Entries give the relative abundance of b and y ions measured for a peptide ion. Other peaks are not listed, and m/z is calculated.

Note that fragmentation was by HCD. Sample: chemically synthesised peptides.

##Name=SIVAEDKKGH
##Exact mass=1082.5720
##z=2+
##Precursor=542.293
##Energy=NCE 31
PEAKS
442.2352/1.00 <y8²⁺>
156.0768/0.90 <y1>
201.1234/0.71 <b2>
784.3948/0.64 <y7>
883.4632/0.64 <y8>
300.1918/0.28 <b3>
713.3577/0.26 <y6>
392.7010/0.23 <y7²⁺>
928.5098/0.17 <b9>
584.3151/0.16 <y5>
469.2881/0.11 <y4>
213.0982/0.09 <y2>
341.1932/0.09 <y3>
498.7773/0.08 <y9²⁺>
357.1825/0.07 <y6²⁺>
371.2289/0.06 <b4>
871.4883/0.05 <b8>
615.2985/0.04 <b6>
743.3934/0.03 <b7>

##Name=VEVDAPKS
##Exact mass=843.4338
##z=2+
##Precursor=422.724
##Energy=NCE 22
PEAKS
616.3301/1.00 <y6>
229.1183/0.81 <b2>
745.3727/0.28 <y7>
517.2617/0.27 <y5>
331.1976/0.13 <y3>
402.2347/0.09 <y4>
328.1867/0.07 <b3>
308.6687/0.03 <y6²⁺>
370.2029/0.03 <b7²⁺>
443.2137/0.03 <b4>
373.1900/0.02 <y7²⁺>
514.2507/0.02 <b5>
106.0499/0.01 <y1>
234.1448/0.01 <y2>

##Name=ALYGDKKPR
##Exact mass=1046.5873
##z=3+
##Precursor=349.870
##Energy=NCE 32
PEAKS
272.1717/1.00 <y2>
432.2403/0.96 <y7²⁺>
700.4100/0.92 <y6>
528.3616/0.81 <y4>
400.2667/0.74 <y3>
350.7086/0.71 <y6²⁺>
175.1190/0.48 <y1>
264.6844/0.38 <y4²⁺>
643.3886/0.26 <y5>
322.1979/0.19 <y5²⁺>
185.1284/0.14 <b2>
863.4734/0.11 <y7>
488.7823/0.07 <y8²⁺>

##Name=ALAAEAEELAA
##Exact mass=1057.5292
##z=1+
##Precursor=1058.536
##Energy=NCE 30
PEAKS
785.3676/1.00 <b8>
456.2453/0.74 <b5>
656.3250/0.73 <b7>
256.1656/0.60 <b3>
527.2824/0.54 <b6>
327.2027/0.43 <b4>
898.4517/0.23 <b9>
185.1284/0.21 <b2>

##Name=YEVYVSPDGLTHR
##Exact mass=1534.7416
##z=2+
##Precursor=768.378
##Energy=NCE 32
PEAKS
293.1132/1.00 <b2>
882.4428/0.98 <y8>
392.1816/0.55 <b3>
795.4108/0.55 <y7>
981.5112/0.50 <y9>
1144.5746/0.45 <y10>
583.3311/0.42 <y5>
1243.6429/0.15 <y11>
555.2449/0.12 <b4>
175.1190/0.09 <y1>
398.2090/0.07 <y7²⁺>
441.7250/0.07 <y8²⁺>
491.2592/0.06 <y9²⁺>
698.3580/0.05 <y6>
413.2256/0.04 <y3>
312.1779/0.03 <y2>
622.3251/0.03 <y11²⁺>
572.7909/0.02 <y10²⁺>
654.3134/0.02 <b5>
681.3223/0.02 <b12²⁺>
1372.6855/0.01 <y12>

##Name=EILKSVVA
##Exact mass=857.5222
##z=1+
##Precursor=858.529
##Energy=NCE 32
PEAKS
243.1339/1.00 <b2>
571.3450/0.61 <b5>
503.3188/0.46 <y5>
670.4134/0.37 <b6>
356.2180/0.28 <b3>
484.3130/0.25 <b4>
769.4818/0.19 <b7>
616.4028/0.17 <y6>

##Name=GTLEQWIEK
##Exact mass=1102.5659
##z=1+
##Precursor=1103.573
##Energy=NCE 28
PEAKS
715.3409/1.00 <b6>
575.3188/0.93 <y4>
828.4250/0.42 <b7>
703.3774/0.36 <y5>
529.2617/0.30 <b5>
832.4199/0.23 <y6>
401.2031/0.22 <b4>
389.2395/0.20 <y3>
945.5040/0.17 <y7>

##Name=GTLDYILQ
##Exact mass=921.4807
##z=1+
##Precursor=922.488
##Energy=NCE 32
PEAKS
387.1874/1.00 <b4>
550.2507/0.99 <b5>
260.1605/0.62 <y2>
663.3348/0.58 <b6>
147.0764/0.57 <y1>
272.1605/0.23 <b3>
159.0764/0.21 <b2>
776.4189/0.09 <b7>

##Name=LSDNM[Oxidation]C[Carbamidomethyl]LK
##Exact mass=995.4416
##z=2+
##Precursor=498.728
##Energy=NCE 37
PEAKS
883.3648/1.00 <y7>
420.2275/0.62 <y3>
796.3328/0.56 <y6>
681.3058/0.49 <y5>
201.1234/0.40 <b2>
147.1128/0.38 <y1>
260.1969/0.24 <y2>
567.2629/0.22 <y4>
430.1932/0.02 <b4>
577.2286/0.02 <b5>

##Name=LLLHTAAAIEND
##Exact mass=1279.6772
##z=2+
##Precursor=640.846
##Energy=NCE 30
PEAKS
791.4774/1.00 <b8>
904.5615/0.46 <b9>
248.0877/0.45 <y2>
720.4403/0.27 <b7>
1033.6040/0.26 <b10>
377.1303/0.11 <y3>
649.4032/0.10 <b6>
396.2423/0.08 <b8²⁺>
134.0448/0.07 <y1>
578.3661/0.07 <b5>
227.1754/0.06 <b2>
477.3184/0.05 <b4>
561.2515/0.04 <y5>